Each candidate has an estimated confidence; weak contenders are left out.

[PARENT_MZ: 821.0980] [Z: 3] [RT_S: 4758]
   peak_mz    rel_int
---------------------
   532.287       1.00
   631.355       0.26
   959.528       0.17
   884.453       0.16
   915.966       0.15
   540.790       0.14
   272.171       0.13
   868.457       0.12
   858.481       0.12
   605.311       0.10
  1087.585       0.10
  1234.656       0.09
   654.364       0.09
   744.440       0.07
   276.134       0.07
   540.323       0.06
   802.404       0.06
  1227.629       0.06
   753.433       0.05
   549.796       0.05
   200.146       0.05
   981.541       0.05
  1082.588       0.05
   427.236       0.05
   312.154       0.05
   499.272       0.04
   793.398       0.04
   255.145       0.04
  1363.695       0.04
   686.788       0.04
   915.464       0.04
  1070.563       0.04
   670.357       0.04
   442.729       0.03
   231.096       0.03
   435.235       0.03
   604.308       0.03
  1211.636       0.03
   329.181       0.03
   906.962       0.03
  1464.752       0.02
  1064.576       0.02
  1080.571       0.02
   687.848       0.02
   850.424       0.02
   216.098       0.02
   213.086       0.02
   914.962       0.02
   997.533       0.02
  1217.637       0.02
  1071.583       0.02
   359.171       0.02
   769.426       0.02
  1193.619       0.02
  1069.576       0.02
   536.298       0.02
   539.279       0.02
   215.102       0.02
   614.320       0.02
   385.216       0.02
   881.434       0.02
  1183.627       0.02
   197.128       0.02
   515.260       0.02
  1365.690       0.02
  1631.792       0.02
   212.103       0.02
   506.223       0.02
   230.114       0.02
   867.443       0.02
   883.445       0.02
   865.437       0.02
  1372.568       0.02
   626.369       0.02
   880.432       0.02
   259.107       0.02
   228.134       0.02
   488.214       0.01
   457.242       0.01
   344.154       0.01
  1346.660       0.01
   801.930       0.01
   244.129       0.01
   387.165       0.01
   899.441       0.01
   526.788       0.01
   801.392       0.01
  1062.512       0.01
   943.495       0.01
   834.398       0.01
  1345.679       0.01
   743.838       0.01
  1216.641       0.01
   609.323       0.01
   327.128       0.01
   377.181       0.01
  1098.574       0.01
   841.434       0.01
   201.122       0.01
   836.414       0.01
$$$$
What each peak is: 197.128 int. VP | 212.103 int. QT-H2O | 215.102 int. VD | 216.098 int. TN | 228.134 int. LN | 230.114 int. QT | 255.145 y2-NH3 | 259.107 b2-H2O | 272.171 y2 | 276.134 int. FQ | 329.181 int. TNL | 344.154 int. QTN | 359.171 int. FQT-H2O | 377.181 int. FQT | 435.235 y3 | 457.242 int. QTNL | 506.223 int. EFQT | 515.260 y4-NH3 | 532.287 y4 | 539.279 int. PLNVD | 609.323 y10-NH3 2+ | 631.355 y5 | 744.440 y6 | 858.481 y7 | 959.528 y8 | 1064.576 y18 2+ | 1069.576 y9-H2O | 1070.563 y9-NH3 | 1080.571 b10-H2O | 1087.585 y9 | 1098.574 b10 | 1216.641 y10-H2O | 1217.637 y10-NH3 | 1227.629 b11 | 1234.656 y10 | 1345.679 y11-H2O | 1346.660 y11-NH3 | 1363.695 y11
Match: FEGPLNVDLIEFQTNLVPYPR
P(correct): 99%
Precursor mass error: +1.3 ppm; Matched intensity: 55%; Protein's organism: Homo sapiens; Observed mass: 2460.272 Da; Order not shown by the fragments: F1-G3, P4-I10, P20-R21

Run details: The origin of the sample is Homo sapiens. The sample: strain: BT-474; material: cultured breast cancer cells; extract: full proteome, hydrophilic strong anion exchange fractionation; fraction: 16. Enzyme: trypsin. Method used for fragmentation: HCD.